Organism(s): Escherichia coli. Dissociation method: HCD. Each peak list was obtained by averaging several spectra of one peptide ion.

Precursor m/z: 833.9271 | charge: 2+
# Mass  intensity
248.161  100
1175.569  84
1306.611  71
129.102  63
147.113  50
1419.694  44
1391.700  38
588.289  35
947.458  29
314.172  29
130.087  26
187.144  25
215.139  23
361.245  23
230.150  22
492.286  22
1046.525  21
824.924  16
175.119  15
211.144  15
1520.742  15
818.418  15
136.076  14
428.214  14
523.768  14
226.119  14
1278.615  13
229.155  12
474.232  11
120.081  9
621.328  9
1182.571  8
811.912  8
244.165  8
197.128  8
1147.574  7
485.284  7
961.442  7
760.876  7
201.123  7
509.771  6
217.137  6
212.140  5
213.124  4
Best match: TINRFGEEVEMITK
Probability: 99%
Theoretical neutral mass: 1665.8396 Da; Share of listed intensity explained: 83%; From protein: Chorismate synthase (aroC, P12008); Residues: 304-317; Organism: Escherichia coli; Order not shown by the fragments: T1-I2, N3-R4, F5-E7
Labelled peaks: 147.113: y1; 248.161: y2; 361.245: y3; 492.286: y4; 621.328: y5; 1182.571: y10; 215.139: b2; 485.284: b4; 818.418: b7; 947.458: b8; 474.232: b8^2; 1046.525: b9; 523.768: b9^2; 1175.569: b10; 588.289: b10^2; 1306.611: b11; 1419.694: b12; 1520.742: b13; 760.876: b13^2; 129.102: y1-H2O; 130.087: y1-NH3; 230.150: y2-H2O; 197.128: b2-H2O; 187.144: a2; 1147.574: a10; 1278.615: a11; 1391.700: a12; 824.924: parent-H2O^2; 120.081: F immonium